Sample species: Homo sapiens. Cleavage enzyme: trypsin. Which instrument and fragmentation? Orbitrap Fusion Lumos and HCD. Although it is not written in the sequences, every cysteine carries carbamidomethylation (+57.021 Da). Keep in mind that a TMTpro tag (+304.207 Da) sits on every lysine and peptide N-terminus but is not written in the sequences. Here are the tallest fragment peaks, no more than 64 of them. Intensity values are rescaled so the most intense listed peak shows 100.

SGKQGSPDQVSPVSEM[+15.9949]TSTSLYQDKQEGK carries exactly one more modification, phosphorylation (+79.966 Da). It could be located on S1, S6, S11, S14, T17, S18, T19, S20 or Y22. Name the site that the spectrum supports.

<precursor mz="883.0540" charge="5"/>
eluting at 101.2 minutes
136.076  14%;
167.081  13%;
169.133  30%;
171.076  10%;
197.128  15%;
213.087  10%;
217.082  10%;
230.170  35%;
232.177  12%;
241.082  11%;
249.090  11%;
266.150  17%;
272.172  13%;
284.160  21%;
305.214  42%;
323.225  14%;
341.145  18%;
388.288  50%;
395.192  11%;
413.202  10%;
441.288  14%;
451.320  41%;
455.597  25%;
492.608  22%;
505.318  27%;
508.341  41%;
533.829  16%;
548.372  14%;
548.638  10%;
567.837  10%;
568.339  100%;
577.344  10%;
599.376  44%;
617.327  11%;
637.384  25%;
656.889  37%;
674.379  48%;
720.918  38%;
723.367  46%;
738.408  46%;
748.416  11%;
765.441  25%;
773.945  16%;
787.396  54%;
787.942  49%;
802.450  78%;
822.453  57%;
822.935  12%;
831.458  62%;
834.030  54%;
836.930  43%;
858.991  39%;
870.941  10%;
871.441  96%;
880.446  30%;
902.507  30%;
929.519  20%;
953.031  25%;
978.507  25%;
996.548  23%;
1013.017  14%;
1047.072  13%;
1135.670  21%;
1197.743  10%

The modification is on S6: SGKQGS[+79.9663]PDQVSPVSEM[+15.9949]TSTSLYQDKQEGK. Putting the modification on S6 matches b3(2+) at 441.288, b4(2+) at 505.318 and b5(2+) at 533.829; putting it on S1 does not. Fits S6, not S11: b8(2+) at 723.367, b9(2+) at 787.396 and b10(2+) at 836.930. S6 fits b8(2+) at 723.367, b9(2+) at 787.396 and b10(2+) at 836.930; the alternative, S14, fails to.

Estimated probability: 99%
Ions assigned:
451.320 y1
508.341 y2
637.384 y3
765.441 y4
1197.743 y5
599.376 y5(2+)
656.889 y6(2+)
720.918 y7(2+)
802.450 y8(2+)
858.991 y9(2+)
902.507 y10(2+)
953.031 y11(2+)
996.548 y12(2+)
1047.072 y13(2+)
441.288 b3(2+)
505.318 b4(2+)
533.829 b5(2+)
617.327 b6(2+)
723.367 b8(2+)
787.396 b9(2+)
836.930 b10(2+)
880.446 b11(2+)
978.507 b13(2+)
748.416 y4-NH3
1135.670 b6-H3PO4
568.339 b6-H3PO4(2+)
674.379 b8-H3PO4(2+)
738.408 b9-H3PO4(2+)
787.942 b10-H3PO4(2+)
831.458 b11-H3PO4(2+)
871.441 b11-H2O(2+)
929.519 b13-H3PO4(2+)
1013.017 b14-H2O(2+)
169.133 int. PV-CO
197.128 int. PV
213.087 int. PD
217.082 int. SE
249.090 int. M[+15.9949]T
266.150 int. VSP-H2O
284.160 int. VSP
341.145 int. PDQ
413.202 int. PVSE
136.076 Y immonium
305.214 intact tag